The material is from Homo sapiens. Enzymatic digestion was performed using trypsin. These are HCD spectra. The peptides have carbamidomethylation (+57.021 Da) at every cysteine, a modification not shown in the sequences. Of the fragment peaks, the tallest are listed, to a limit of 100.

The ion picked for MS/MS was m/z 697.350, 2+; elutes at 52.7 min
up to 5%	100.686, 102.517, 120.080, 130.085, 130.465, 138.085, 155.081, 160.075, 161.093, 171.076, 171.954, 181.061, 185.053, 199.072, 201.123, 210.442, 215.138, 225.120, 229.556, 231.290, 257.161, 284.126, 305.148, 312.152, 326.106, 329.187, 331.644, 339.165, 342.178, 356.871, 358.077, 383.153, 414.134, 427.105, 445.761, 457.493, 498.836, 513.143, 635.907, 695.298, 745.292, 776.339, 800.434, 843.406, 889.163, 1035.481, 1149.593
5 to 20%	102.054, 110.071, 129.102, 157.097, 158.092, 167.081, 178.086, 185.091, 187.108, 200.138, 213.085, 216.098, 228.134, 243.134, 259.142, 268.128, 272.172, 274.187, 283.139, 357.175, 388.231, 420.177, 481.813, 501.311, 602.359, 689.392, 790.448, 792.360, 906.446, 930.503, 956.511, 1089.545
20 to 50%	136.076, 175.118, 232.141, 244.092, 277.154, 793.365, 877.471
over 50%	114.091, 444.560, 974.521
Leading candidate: [+42.0106]-VYDPSTSTLNVR (0.99)
Modified residues: acetylation on the N-terminus; Chemical formula: C60H96N16O22; Monoisotopic mass: 1392.6885 Da; Bonds covered: 10 of 11; From protein: Collagen alpha-1(XII) chain (COL12A1, Q99715); Position in protein: 1852-1863; Neutral mass: 1392.685 Da; Order taken from the database: V1-Y2
Identified fragments:
175.118,y_1 +R
274.187,y_2 +V
388.231,y_3 +N
501.311,y_4 +L
602.359,y_5 +T
689.392,y_6 +S
790.448,y_7 +T
877.471,y_8 +S
974.521,y_9 +P
1089.545,y_10 +D
305.148,b_2 +[+42.0106]-VY
420.177,b_3 +D
158.092,y_1-NH3
257.161,y_2-NH3
956.511,y_9-H2O
114.091,a_1
277.154,a_2
157.097,int PS-CO
167.081,int PS-H2O
185.091,int PS
200.138,int LN-CO
213.085,int DP
215.138,int TL
228.134,int LN
136.076,immonium Y